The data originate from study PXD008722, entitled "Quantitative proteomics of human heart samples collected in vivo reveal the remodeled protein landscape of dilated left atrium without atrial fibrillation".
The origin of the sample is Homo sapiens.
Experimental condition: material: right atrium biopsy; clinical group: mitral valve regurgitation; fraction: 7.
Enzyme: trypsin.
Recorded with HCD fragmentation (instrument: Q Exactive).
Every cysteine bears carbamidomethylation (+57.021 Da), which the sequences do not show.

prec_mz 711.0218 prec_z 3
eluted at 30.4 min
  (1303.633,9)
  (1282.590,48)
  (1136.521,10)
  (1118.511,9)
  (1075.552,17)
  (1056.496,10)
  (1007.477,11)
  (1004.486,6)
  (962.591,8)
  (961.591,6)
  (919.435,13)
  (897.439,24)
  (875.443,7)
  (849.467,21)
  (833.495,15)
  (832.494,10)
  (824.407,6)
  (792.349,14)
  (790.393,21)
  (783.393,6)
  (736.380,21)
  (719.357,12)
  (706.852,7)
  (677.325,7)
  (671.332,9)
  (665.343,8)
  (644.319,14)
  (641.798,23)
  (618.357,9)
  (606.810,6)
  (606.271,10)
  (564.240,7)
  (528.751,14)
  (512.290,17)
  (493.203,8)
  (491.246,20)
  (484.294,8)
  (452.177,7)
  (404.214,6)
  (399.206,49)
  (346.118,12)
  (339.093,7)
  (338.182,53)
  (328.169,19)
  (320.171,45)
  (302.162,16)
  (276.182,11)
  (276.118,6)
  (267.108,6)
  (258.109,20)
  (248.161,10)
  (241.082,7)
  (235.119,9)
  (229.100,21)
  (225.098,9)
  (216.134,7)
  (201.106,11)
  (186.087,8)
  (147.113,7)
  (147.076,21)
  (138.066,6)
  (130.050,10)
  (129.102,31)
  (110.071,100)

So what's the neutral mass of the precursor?
With 1.00728 as the proton mass, (m/z − 1.00728) × 3 = 2130.044 Da.

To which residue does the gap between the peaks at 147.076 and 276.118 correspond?
The step is 129.042; glutamate (E) has residue mass 129.043 and matches it.

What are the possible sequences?
LSHPMVAIPEHEALDSKEQ
Posterior probability: 0.99

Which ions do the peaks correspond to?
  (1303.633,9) [n/a]
  (1282.590,48) [y11]
  (1136.521,10) [n/a]
  (1118.511,9) [n/a]
  (1075.552,17) [b10]
  (1056.496,10) [y9]
  (1007.477,11) [n/a]
  (1004.486,6) [n/a]
  (962.591,8) [n/a]
  (961.591,6) [n/a]
  (919.435,13) [y8]
  (897.439,24) [y16^2]
  (875.443,7) [n/a]
  (849.467,21) [b8]
  (833.495,15) [n/a]
  (832.494,10) [n/a]
  (824.407,6) [n/a]
  (792.349,14) [n/a]
  (790.393,21) [y7]
  (783.393,6) [y14^2]
  (736.380,21) [b7]
  (719.357,12) [y6]
  (706.852,7) [b13^2]
  (677.325,7) [int PEHEAL]
  (671.332,9) [b12^2]
  (665.343,8) [b6]
  (644.319,14) [y17^3]
  (641.798,23) [y11^2]
  (618.357,9) [n/a]
  (606.810,6) [b11^2]
  (606.271,10) [y5]
  (564.240,7) [int PEHEA]
  (528.751,14) [y9^2]
  (512.290,17) [int PMVAI]
  (493.203,8) [int PEHE]
  (491.246,20) [y4]
  (484.294,8) [n/a]
  (452.177,7) [n/a]
  (404.214,6) [y3]
  (399.206,49) [int PMVA]
  (346.118,12) [n/a]
  (339.093,7) [n/a]
  (338.182,53) [b3]
  (328.169,19) [int PMV]
  (320.171,45) [b3-18]
  (302.162,16) [n/a]
  (276.182,11) [n/a]
  (276.118,6) [y2]
  (267.108,6) [int EH]
  (258.109,20) [y2-18]
  (248.161,10) [n/a]
  (241.082,7) [n/a]
  (235.119,9) [int HP]
  (229.100,21) [int PM]
  (225.098,9) [int SH]
  (216.134,7) [int SK]
  (201.106,11) [int PM-28]
  (186.087,8) [n/a]
  (147.113,7) [n/a]
  (147.076,21) [y1]
  (138.066,6) [n/a]
  (130.050,10) [y1-17]
  (129.102,31) [n/a]
  (110.071,100) [immonium H]